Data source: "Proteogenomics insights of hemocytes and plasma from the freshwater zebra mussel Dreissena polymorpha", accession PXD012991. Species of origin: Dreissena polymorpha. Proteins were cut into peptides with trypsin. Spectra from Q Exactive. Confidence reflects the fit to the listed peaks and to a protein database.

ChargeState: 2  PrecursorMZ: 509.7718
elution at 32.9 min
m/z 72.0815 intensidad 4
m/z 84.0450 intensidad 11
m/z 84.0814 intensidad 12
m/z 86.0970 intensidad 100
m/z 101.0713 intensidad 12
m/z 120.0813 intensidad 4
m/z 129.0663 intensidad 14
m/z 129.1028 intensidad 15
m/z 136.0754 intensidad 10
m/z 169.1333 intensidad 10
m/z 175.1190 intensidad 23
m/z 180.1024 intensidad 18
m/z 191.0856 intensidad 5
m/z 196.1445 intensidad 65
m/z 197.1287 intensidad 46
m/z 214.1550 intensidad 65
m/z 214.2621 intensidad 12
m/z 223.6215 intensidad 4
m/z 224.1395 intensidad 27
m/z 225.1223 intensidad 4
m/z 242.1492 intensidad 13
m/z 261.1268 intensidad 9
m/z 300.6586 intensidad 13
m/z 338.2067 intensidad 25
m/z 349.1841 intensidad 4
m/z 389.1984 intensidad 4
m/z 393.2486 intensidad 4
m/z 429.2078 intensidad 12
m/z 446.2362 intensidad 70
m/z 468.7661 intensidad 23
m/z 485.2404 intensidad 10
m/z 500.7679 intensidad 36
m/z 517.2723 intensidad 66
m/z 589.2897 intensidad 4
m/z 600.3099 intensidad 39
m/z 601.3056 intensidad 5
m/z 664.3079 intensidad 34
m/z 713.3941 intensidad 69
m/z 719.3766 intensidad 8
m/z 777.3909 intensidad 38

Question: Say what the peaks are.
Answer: y1 = 175.1190 | y3 = 349.1841 | y4 = 446.2362 | y4++ = 223.6215 | y5 = 517.2723 | y6 = 664.3079 | y7 = 777.3909 | y7++ = 389.1984 | b2 = 242.1492 | y4-NH3 = 429.2078 | y6-CH4SO = 600.3099 | y7-CH4SO = 713.3941 | b2-H2O = 224.1395 | b2-NH3 = 225.1223 | b3-NH3 = 338.2067 | b4-NH3 = 485.2404 | a1 = 101.0713 | a2 = 214.1550 | parent-H2O++ = 500.7679 | int(LM[Oxidation]) = 261.1268 | immonium Q-NH3 = 84.0450 | immonium L/I = 86.0970

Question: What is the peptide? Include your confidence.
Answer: QILM[Oxidation]APSSR
Chance of being right: 99%

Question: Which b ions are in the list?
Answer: b2.